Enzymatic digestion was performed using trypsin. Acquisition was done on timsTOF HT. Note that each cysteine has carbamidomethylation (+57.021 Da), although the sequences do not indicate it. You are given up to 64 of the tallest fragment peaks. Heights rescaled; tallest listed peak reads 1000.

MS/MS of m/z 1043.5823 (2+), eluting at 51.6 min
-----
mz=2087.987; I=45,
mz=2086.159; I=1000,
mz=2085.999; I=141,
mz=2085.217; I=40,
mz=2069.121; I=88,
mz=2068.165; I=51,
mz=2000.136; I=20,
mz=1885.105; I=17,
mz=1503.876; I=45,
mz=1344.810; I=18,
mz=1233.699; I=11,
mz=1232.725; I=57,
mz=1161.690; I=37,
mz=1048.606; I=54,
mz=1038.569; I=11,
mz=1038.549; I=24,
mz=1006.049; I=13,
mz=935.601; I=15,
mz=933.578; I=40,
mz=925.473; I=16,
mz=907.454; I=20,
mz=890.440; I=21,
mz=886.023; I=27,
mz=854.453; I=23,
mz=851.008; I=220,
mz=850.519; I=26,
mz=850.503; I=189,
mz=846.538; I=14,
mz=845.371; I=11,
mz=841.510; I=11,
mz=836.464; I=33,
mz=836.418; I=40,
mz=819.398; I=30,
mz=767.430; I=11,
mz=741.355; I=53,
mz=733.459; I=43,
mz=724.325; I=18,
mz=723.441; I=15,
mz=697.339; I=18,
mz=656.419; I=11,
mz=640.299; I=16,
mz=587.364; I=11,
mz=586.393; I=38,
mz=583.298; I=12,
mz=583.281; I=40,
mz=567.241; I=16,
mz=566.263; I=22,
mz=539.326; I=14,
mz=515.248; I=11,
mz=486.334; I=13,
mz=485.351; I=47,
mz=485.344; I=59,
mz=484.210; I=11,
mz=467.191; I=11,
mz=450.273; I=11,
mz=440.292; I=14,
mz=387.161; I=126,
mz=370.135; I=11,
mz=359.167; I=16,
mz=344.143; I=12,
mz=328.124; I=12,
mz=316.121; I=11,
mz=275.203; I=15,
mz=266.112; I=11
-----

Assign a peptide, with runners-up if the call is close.
1) SNNAPVGTIAIDSIFTPIKK - 99%

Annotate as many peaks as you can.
[(2086.159, "precursor"), (851.008, "y16²⁺ iso1"), (850.503, "y16²⁺"), (387.161, "b4"), (485.344, "y4"), (1232.725, "y11"), (1048.606, "y9"), (741.355, "b8"), (1503.876, "y14"), (733.459, "y6"), (583.281, "b6"), (836.418, "b9-H2O"), (933.578, "y8"), (586.393, "y5"), (1161.690, "y10"), (886.023, "y17²⁺"), (1038.549, "b11"), (854.453, "b9"), (566.263, "b6-NH3"), (907.454, "b10-H2O"), (724.325, "b8-NH3"), (1885.105, "y18"), (359.167, "a4"), (640.299, "b7"), (925.473, "b10"), (275.203, "y2"), (846.538, "y7"), (841.510, "y16-H2O²⁺"), (316.121, "b3"), (467.191, "b5-NH3"), (484.210, "b5"), (370.135, "b4-NH3")]

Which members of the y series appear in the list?
y2, y4, y5, y6, y7, y8, y9, y10, y11, y14, y16, y17 and y18.

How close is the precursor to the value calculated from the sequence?
Calculated m/z 1043.5808 implies an error of +1.5 ppm.

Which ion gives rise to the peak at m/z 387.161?
You are looking at b4 at m/z 387.161, which corresponds to the first 4 residues (SNNA), charge 1+.

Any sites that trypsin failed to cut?
The sequence shows 1: after K19.